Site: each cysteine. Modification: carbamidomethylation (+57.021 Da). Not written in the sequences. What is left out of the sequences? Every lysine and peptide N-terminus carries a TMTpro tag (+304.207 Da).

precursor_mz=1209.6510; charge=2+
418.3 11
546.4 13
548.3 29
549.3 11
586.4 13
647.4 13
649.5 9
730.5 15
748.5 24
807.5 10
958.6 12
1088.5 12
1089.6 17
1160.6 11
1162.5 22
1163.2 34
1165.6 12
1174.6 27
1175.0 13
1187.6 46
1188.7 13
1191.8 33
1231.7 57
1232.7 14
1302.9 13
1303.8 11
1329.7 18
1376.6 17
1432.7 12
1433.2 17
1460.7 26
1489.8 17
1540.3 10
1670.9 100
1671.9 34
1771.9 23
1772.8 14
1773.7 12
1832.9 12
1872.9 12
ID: IGATTPLGGDAASTWEGLLAGR (high, 90%)
Mods: only the fixed ones | Backbone bonds with an ion: 9 of 21 | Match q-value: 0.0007 | Protein match: 3-oxoacyl-[acyl-carrier-protein] synthase 2 (KY5_2468, A0A291Q7I7) | Taxon: Streptomyces formicae | Precursor neutral mass: 2417.287 Da | Peptide ends: one end was not made by the enzyme | Order not shown by the fragments: G2-A3, P6-L7, G8-D10, S13-E16, G17-R22
Ions assigned:
418.3 11 b1
546.4 13 b3
548.3 29 n/a
549.3 11 n/a
586.4 13 y6
647.4 13 b4
649.5 9 n/a
730.5 15 b5-H2O
748.5 24 b5
807.5 10 n/a
958.6 12 b7
1088.5 12 n/a
1089.6 17 y10
1160.6 11 y11
1162.5 22 n/a
1163.2 34 n/a
1165.6 12 n/a
1174.6 27 n/a
1175.0 13 n/a
1187.6 46 b10
1188.7 13 b10 isotope
1191.8 33 n/a
1231.7 57 y12
1232.7 14 y12 isotope
1302.9 13 n/a
1303.8 11 n/a
1329.7 18 b12 or y13-NH3
1376.6 17 n/a
1432.7 12 n/a
1433.2 17 n/a
1460.7 26 y15
1489.8 17 n/a
1540.3 10 n/a
1670.9 100 y17
1671.9 34 y17 isotope
1771.9 23 y18
1772.8 14 y18 isotope
1773.7 12 n/a
1832.9 12 b16
1872.9 12 y19

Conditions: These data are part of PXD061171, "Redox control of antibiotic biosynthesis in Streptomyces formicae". In terms of species, the sample is from Streptomyces formicae. Sample details: material: whole-cell biomass; medium: SFM agar; time: 5 days growth. Digestion was done with trypsin. Data were collected with CID fragmentation on Orbitrap Eclipse. The fragment scans are low resolution (about ±0.5 m/z).